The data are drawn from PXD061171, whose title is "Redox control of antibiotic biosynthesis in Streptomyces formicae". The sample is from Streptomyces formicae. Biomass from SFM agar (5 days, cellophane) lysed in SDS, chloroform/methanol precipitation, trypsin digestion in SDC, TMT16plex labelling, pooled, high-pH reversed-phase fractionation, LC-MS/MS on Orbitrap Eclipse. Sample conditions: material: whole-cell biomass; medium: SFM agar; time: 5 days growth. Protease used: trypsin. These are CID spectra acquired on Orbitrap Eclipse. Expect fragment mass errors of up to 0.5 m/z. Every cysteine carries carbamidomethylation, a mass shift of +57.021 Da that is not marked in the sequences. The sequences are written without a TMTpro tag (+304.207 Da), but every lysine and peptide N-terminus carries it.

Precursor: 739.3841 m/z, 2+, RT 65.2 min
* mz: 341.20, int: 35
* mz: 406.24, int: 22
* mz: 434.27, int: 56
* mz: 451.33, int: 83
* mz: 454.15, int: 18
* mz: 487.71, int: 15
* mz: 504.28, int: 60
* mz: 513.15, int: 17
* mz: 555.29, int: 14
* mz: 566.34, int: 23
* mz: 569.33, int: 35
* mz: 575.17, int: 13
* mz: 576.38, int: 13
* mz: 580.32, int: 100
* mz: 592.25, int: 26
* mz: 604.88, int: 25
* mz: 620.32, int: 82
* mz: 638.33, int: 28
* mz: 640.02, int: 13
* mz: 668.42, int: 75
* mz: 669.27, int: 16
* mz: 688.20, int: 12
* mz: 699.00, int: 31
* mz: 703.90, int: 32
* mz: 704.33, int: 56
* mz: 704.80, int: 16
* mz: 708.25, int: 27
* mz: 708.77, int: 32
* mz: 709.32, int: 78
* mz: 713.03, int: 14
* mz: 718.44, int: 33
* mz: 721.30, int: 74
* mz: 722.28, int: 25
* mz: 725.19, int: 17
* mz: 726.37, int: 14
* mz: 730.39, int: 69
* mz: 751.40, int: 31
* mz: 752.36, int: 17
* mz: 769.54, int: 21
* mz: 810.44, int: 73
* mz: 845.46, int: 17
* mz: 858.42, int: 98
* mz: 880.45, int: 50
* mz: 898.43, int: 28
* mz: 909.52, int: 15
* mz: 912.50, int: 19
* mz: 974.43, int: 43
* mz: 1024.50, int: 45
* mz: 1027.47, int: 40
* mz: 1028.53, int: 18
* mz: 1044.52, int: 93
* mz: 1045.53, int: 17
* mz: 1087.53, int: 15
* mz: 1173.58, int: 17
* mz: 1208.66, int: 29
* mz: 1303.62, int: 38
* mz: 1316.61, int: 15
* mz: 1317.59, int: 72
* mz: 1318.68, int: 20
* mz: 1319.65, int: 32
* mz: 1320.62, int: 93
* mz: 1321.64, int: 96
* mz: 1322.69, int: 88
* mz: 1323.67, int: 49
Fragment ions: 504.28 -> y4, 704.33 -> y6 +AE, 858.42 -> y8 +PG, 1044.52 -> y9 +W, 434.27 -> b1 +E, 620.32 -> b2 +W, 845.46 -> b5 +PGA, 974.43 -> b6 +E, 1087.53 -> b7 +L, 1303.62 -> b9 +SE, 406.24 -> a1, 592.25 -> a2, 730.39 -> precursor-H2O(2+), 1045.53 -> y9 iso1
Rank 1: EWPGAELSER [secure, 99%]
Mass error: +0.2 ppm; Matched intensity: 28%; Bond coverage: 7 of 9; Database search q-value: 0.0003; Protein: Transcriptional regulator, DeoR family (KY5_3410, A0A291QA40); Protein's organism: Streptomyces formicae; Residues whose order the peaks leave open: P3-G4, S8-E9